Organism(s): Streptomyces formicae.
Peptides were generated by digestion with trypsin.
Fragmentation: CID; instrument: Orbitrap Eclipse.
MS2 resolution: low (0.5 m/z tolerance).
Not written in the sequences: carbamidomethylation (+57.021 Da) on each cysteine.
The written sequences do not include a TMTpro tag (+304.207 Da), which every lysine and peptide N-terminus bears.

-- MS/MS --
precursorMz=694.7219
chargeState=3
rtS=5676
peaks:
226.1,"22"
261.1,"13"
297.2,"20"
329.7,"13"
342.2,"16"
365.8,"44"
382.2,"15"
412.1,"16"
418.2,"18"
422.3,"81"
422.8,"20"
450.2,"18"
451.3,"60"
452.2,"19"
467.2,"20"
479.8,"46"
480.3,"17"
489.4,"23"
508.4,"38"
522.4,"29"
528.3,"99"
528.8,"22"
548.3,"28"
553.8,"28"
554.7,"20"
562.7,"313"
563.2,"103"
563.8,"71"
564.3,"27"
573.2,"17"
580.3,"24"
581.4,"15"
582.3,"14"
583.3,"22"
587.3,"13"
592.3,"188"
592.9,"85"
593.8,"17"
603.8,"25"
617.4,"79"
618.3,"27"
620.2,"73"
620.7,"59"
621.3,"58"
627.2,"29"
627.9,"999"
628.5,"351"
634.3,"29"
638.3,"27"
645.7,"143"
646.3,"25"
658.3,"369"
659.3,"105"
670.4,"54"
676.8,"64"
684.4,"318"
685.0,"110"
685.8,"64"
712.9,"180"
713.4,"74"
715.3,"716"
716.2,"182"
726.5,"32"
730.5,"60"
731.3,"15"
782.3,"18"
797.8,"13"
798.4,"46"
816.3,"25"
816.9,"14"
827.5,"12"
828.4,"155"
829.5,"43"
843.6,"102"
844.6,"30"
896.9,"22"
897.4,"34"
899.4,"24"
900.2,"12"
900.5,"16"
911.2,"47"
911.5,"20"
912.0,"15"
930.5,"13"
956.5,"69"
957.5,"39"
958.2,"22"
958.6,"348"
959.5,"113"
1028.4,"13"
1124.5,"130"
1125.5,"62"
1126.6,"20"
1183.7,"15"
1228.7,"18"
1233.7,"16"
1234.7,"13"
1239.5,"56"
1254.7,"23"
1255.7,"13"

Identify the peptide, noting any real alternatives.
- LAQLLDPAGAIGPDGVDR 0.99

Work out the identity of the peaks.
422.3 -> b5++, 489.4 -> b2, 528.3 -> b7++, 562.7 -> y12++, 592.3 -> b9++, 617.4 -> b3, 618.3 -> b3 13C, 620.2 -> y13++, 627.9 -> b10++, 658.3 -> y6, 659.3 -> y6 13C, 676.8 -> y14++, 684.4 -> b11++, 712.9 -> b12++, 715.3 -> y7, 716.2 -> y7 13C, 730.5 -> b4, 731.3 -> b4 13C, 828.4 -> y8, 829.5 -> y8 13C, 843.6 -> b5, 844.6 -> b5 13C, 899.4 -> y9, 900.2 -> y9 13C, 956.5 -> y10, 957.5 -> y10 13C, 958.6 -> b6, 959.5 -> b6 13C, 1124.5 -> y12, 1125.5 -> y12 13C, 1183.7 -> b9, 1239.5 -> y13, 1254.7 -> b10, 1255.7 -> b10 13C

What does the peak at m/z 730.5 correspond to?
The ion b4 accounts for m/z 730.5: the first 4 residues (LAQL), charge 1+.